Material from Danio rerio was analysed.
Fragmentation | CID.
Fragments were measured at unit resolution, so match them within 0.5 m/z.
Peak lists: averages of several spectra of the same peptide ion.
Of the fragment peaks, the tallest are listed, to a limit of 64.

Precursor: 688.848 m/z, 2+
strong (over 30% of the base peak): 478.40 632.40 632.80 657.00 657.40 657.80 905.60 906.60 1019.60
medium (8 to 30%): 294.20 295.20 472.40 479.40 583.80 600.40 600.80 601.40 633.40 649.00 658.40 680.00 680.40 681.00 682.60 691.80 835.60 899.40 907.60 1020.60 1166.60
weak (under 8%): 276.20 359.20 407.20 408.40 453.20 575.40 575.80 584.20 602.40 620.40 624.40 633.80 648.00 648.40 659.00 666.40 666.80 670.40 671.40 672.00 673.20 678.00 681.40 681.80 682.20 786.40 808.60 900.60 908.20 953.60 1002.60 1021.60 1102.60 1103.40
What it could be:
1) LPM[+15.9949]NPNTDALFK: near certain
PTMs: oxidation on M3 | Calculated monoisotopic mass: 1375.6806 Da | Intensity explained: 39% | Bonds covered: 8 of 11
Ion assignments: 294.20 is y2 | 407.20 is y3 | 478.40 is y4 | 808.60 is y7 | 905.60 is y8 | 1019.60 is y9 | 1166.60 is y10 | 583.80 is y10++ | 632.40 is y11++ | 472.40 is b4 | 899.40 is b8 | 276.20 is y2-H2O | 1002.60 is y9-NH3 | 666.40 is b6-NH3 | 953.60 is b9-NH3 | 680.00 is parent-H2O++ | 479.40 is y4 iso1 | 900.60 is b8 iso1 | 906.60 is y8 iso1 | 1020.60 is y9 iso1